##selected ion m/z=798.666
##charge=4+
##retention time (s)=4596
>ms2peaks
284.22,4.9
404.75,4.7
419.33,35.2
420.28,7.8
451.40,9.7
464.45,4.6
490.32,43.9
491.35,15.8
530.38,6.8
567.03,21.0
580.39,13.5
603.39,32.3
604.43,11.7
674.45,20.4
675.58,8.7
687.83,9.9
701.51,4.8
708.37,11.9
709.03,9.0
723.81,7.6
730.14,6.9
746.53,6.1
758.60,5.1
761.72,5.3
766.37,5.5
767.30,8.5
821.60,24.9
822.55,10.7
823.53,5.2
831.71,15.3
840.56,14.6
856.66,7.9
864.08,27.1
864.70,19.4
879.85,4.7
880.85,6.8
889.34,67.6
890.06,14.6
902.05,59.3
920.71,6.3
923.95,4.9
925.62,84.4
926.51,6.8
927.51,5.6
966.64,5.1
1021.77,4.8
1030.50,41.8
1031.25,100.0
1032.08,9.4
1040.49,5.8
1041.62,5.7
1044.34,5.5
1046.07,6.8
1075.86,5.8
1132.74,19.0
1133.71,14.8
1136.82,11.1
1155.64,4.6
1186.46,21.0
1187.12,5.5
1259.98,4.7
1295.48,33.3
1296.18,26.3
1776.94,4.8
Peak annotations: 419.33 is y3; 490.32 is y4; 603.39 is y5; 674.45 is y6; 821.60 is y7; 920.71 is y8; 1132.74 is y10; 567.03 is y10^2+; 708.37 is y13^2+; 404.75 is b4^2+; 687.83 is b9^2+; 767.30 is b11^2+; 831.71 is b12^2+; 1776.94 is b13; 889.34 is b13^2+; 1030.50 is b16^2+; 1136.82 is b18^2+; 1186.46 is b19^2+; 1259.98 is b20^2+; 1295.48 is b21^2+; 530.38 is b2-H2O; 1021.77 is b16-H2O^2+; 420.28 is y3 isotope; 491.35 is y4 isotope; 604.43 is y5 isotope; 675.58 is y6 isotope; 822.55 is y7 isotope; 1133.71 is y10 isotope
First choice: [iTRAQ8plex]-SRFLPVNQQASEDPGEPDVFAIAPFR - 99%
Formula: C137[13C]7H219N38[15N]O43; Calculated mass: 3190.6354 Da; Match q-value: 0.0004; Precursor neutral mass: 3190.635 Da

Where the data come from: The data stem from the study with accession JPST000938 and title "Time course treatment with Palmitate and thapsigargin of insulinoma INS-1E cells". The sample was obtained from Rattus rattus. Recorded for this sample: material: INS-1E insulinoma cells; strain: INS-1E. Proteolysis was carried out with trypsin. The spectra come from LTQ Orbitrap Velos, and fragmentation was by CID. The fragment scans are low resolution (about ±0.5 m/z).